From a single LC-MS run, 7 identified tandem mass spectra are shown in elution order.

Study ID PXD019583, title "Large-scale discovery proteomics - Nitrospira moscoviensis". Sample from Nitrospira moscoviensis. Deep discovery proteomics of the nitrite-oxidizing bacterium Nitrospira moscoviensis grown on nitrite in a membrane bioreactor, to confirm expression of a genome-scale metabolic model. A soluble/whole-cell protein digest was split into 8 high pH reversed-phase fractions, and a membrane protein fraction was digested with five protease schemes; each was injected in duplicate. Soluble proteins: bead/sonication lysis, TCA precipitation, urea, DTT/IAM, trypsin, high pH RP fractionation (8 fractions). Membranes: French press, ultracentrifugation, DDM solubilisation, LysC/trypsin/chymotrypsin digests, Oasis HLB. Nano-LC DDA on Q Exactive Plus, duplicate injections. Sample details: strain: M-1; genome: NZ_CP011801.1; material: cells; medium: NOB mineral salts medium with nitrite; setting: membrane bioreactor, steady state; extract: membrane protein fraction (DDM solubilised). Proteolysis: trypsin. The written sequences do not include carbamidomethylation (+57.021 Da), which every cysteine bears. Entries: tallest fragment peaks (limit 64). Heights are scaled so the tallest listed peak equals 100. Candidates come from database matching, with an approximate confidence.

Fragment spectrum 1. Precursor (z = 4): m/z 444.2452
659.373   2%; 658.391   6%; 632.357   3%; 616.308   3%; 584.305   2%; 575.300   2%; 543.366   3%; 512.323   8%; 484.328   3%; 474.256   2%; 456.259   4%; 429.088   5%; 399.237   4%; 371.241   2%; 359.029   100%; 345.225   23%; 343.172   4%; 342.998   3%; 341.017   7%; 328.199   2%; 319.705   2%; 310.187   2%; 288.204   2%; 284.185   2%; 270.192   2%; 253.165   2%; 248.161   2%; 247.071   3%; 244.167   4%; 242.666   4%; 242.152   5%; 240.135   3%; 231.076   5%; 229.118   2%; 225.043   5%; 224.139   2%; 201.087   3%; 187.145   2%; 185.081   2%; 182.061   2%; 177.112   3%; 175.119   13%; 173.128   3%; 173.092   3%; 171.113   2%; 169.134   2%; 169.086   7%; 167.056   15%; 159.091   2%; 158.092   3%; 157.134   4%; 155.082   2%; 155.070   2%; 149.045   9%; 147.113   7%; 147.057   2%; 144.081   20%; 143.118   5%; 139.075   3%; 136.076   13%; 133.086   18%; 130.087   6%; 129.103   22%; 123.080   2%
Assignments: 175.119: y1 +R; 288.204: y2 +L; 345.225: y3 +G; 543.366: y5 +VV; 658.391: y6 +D; 270.192: b2 +IR; 399.237: b3 +E; 512.323: b4 +L; 616.308: b10++; 158.092: y1-NH3; 328.199: y3-NH3; 253.165: b2-NH3; 371.241: a3; 484.328: a4
Hits: {"IRELM[+15.9949]AEEKDVVGLR": "99%"}
Chemical formula: C75H132N22O25S

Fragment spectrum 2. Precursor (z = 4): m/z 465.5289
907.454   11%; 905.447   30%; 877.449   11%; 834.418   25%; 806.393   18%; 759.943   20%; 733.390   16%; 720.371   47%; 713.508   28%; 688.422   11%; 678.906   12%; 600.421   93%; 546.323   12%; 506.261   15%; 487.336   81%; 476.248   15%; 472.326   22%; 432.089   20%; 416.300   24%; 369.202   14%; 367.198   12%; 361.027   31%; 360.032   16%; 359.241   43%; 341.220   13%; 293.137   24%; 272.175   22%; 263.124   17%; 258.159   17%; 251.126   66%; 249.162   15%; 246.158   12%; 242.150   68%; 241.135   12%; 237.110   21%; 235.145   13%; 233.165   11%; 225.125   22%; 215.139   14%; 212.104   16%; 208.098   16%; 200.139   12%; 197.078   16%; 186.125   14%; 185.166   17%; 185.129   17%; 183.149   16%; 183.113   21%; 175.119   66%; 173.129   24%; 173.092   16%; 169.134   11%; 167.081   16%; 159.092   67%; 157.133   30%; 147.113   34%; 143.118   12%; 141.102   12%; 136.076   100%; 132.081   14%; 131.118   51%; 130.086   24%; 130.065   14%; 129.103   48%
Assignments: 147.113: y1 +K; 416.300: y3 +IR; 487.336: y4 +A; 600.421: y5 +L; 713.508: y6 +I; 759.943: y13++; 242.150: b2 +LQ; 341.220: b3 +V; 129.103: y1-H2O; 130.086: y1-NH3; 200.139: y3-NH3++; 225.125: b2-NH3; 136.076: Y immonium
Hits: {"LQVYDRTQAAILAIRK": "90%"}
Chemical formula: C83H143N25O23

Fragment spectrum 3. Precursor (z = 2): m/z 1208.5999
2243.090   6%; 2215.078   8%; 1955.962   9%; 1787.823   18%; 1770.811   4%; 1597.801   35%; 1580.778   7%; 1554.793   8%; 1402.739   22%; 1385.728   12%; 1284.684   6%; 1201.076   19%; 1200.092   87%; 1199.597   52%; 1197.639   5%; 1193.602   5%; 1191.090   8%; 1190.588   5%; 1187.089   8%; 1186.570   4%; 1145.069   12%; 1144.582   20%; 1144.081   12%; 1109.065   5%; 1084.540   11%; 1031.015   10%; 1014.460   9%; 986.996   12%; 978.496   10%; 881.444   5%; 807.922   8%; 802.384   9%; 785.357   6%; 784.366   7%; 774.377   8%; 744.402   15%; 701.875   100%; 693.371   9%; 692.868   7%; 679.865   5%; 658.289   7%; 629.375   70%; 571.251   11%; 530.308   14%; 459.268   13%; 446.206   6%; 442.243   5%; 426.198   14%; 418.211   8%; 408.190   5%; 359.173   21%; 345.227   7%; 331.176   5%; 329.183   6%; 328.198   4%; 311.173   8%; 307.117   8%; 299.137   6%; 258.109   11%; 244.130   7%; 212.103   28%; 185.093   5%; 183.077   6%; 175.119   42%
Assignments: 175.119: y1 +R; 345.227: y3 +GL; 459.268: y5 +GG; 530.308: y6 +A; 629.375: y7 +V; 744.402: y8 +D; 1402.739: y14; 701.875: y14++; 807.922: y16++ +PD; 881.444: y17++ +F; 986.996: y19++ +PN; 1144.081: y23++; 258.109: b3 +EAG; 802.384: b8; 1014.460: b10 +PD; 1787.823: b17; 328.198: y3-NH3; 442.243: y5-NH3; 1084.540: y11-NH3; 1197.639: y12-NH3; 1284.684: y13-NH3; 1385.728: y14-NH3; 692.868: y14-H2O++; 693.371: y14-NH3++; 1597.801: y16-NH3; 1955.962: y19-NH3; 978.496: y19-NH3++; 183.077: b2-H2O; 426.198: b5-H2O; 784.366: b8-H2O; 785.357: b8-NH3; 1770.811: b17-NH3; 774.377: a8; 1199.597: precursor-H2O++; 1200.092: precursor-NH3++; 185.093: int(SP); 212.103: int(PN); 244.130: int(GVS); 299.137: int(SPN); 359.173: int(PNF); 446.206: int(SPNF); 571.251: int(PNFPD); 1144.582: y23++ isotope
Hits: {"EAGVSPNFPDTSLSNRDVAGGGLR": "99%"}
Chemical formula: C101H162N32O37

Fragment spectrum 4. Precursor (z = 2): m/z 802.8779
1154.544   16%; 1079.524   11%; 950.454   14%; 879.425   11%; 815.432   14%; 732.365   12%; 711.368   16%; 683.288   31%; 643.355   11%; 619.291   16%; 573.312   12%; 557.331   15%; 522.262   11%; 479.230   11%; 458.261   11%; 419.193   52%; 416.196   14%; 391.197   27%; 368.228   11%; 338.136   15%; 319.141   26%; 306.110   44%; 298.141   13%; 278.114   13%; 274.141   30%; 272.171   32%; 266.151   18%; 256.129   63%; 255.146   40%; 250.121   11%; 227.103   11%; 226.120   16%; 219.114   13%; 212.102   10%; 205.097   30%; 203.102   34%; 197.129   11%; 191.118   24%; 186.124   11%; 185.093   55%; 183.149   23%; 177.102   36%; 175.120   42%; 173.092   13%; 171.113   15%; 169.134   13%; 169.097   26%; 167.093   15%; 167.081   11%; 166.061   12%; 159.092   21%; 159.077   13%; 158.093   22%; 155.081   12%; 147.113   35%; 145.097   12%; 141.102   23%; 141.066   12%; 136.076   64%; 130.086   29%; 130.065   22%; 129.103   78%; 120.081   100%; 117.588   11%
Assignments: 147.113: y1 +K; 479.230: y5; 683.288: y7 +GM[+15.9949]; 203.102: b2 +TT; 274.141: b3 +A; 129.103: y1-H2O; 130.086: y1-NH3; 186.124: y2-H2O; 619.291: y7-CH4SO; 1154.544: y12-CH4SO; 185.093: b2-H2O; 256.129: b3-H2O; 120.081: F immonium
Hits: {"TTALGFAM[+15.9949]IGM[+15.9949]SGMGK": "90%"}
Chemical formula: C67H113N17O22S3

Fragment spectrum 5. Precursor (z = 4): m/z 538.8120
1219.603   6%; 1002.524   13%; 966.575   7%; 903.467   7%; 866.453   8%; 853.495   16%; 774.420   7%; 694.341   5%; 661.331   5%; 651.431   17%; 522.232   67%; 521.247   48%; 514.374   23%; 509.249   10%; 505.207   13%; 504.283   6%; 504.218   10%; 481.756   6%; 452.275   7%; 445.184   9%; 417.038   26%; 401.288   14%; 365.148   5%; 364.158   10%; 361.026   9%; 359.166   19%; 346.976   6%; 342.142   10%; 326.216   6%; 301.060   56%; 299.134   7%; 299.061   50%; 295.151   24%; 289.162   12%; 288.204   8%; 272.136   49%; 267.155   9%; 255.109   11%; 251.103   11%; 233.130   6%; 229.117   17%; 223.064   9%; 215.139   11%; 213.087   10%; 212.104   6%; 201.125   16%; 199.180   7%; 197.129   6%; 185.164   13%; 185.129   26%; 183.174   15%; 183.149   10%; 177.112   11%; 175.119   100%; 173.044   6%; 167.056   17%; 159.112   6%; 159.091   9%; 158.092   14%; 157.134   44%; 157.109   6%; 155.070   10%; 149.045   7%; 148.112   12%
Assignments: 175.119: y1 +R; 288.204: y2 +L; 401.288: y3 +I; 514.374: y4 +L; 651.431: y5 +H; 326.216: y5++; 853.495: y7 +SD; 966.575: y8 +I; 185.129: b2 +AL; 157.109: y1-H2O; 158.092: y1-NH3; 157.134: a2
Hits: {"ALVEIFRDLEISDHLILR": "90%"}
Chemical formula: C98H162N26O28

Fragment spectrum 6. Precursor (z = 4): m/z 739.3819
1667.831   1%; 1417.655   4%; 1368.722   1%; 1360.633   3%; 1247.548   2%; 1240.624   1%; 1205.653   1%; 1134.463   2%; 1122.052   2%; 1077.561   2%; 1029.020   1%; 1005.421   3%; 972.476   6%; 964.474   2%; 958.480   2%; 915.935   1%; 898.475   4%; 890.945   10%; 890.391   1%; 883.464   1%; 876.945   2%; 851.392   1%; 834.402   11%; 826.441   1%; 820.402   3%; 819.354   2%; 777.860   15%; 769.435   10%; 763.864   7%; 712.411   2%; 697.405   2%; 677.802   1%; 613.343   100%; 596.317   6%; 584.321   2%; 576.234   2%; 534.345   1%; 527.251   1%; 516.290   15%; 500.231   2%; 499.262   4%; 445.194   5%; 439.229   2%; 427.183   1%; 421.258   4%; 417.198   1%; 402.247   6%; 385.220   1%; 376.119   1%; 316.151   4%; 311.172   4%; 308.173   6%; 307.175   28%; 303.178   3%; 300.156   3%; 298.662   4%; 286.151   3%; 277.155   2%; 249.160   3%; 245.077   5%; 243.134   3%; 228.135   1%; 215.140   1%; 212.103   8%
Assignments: 303.178: y2 +QR; 402.247: y3 +V; 516.290: y4 +N; 613.343: y5 +P; 307.175: y5++; 712.411: y6 +V; 769.435: y7 +G; 385.220: y7++; 898.475: y8 +E; 316.151: b3 +SID; 445.194: b4 +E; 576.234: b5 +M; 819.354: b7 +KD; 890.391: b8 +A; 1005.421: b9 +D; 1134.463: b10 +E; 1247.548: b11 +L; 1360.633: b12 +I; 1417.655: b13 +G; 777.860: b14++ +H; 834.402: b15++ +I; 890.945: b16++ +L; 972.476: b17++ +Y; 1029.020: b18++ +L; 1122.052: b20++ +EG; 286.151: y2-NH3; 499.262: y4-NH3; 596.317: y5-NH3; 298.662: y5-NH3++; 427.183: b4-H2O; 417.198: a4; 212.103: int(PN); 215.140: int(EL-CO); 228.135: int(VQ); 243.134: int(EL); 245.077: int(DE); 249.160: int(LY-CO); 277.155: int(LY); 300.156: int(LEG); 308.173: int(IGH); 311.172: int(VPN); 376.119: int(DEM); 421.258: int(LIGH); 439.229: int(PNVQ)
Hits: {"SIDEMKDADELIGHILYLEGVPNVQR": "99%"}
Chemical formula: C129H208N34O43S

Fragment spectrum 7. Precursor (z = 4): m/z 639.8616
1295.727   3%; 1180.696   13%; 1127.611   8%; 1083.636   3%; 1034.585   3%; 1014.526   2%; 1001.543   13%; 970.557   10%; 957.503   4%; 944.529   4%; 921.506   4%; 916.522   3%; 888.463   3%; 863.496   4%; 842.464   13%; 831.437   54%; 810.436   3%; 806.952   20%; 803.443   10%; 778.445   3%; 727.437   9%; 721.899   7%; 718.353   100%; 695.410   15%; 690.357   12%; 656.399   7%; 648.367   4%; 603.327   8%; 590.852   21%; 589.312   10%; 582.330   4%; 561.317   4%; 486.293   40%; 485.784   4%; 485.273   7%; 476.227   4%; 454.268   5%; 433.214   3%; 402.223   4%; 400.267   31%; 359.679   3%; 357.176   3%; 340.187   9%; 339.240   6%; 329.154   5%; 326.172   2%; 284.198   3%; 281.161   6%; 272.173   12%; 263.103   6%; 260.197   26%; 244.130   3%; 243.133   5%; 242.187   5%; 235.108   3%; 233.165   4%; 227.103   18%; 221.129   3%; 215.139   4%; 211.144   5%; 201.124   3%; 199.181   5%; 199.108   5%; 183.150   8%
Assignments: 260.197: y2 +LK; 486.293: y4 +PE; 656.399: y6 +GL; 727.437: y7 +A; 842.464: y8 +D; 970.557: y9 +K; 485.784: y9++; 1083.636: y10 +L; 1180.696: y11 +P; 590.852: y11++; 1295.727: y12 +D; 648.367: y12++; 721.899: y13++ +F; 778.445: y14++ +I; 806.952: y15++ +G; 863.496: y16++ +L; 329.154: b3 +DGR; 476.227: b4 +F; 589.312: b5 +L; 718.353: b6 +E; 359.679: b6++; 831.437: b7 +I; 944.529: b8 +L; 1001.543: b9 +G; 242.187: y2-H2O; 561.317: a5; 690.357: a6; 803.443: a7; 916.522: a8; 183.150: int(PL-CO); 199.108: int(PE-CO); 211.144: int(PL); 215.139: int(LE-CO); 227.103: int(PE); 235.108: int(FD-CO); 243.133: int(LE); 244.130: int(KD); 263.103: int(FD); 284.198: int(ILG); 326.172: int(DPL); 339.240: int(PLK); 340.187: int(LPE); 357.176: int(DAGL); 454.268: int(DPLK); 582.330: int(PLKDAG)
Hits: {"DGRFLEILGIFDPLKDAGLPELK": "99%"}
Chemical formula: C119H190N28O34